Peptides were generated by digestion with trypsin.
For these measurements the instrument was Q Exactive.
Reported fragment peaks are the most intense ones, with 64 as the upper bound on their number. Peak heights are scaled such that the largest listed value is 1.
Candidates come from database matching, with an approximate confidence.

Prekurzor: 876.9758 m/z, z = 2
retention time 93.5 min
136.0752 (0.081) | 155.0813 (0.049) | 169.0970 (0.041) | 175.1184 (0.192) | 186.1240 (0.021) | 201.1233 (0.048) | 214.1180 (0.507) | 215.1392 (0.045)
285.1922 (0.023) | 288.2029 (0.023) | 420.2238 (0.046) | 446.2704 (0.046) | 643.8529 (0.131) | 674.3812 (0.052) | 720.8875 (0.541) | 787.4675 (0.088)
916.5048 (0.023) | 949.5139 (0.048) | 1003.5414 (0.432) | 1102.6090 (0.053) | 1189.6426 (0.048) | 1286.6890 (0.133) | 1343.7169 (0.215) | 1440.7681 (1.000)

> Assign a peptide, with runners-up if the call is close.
{"GGVVPGPSVSELVESLAR": "very strong, 99%"}

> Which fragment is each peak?
1440.7681,y14
720.8875,y14^2
214.1180,b3
1003.5414,y9
1343.7169,y13
175.1184,y1
1286.6890,y12
643.8529,y12^2
787.4675,y7
1102.6090,y10
674.3812,y6
155.0813,int. PG
201.1233,int. SL
1189.6426,y11
446.2704,y4
916.5048,y8
186.1240,a3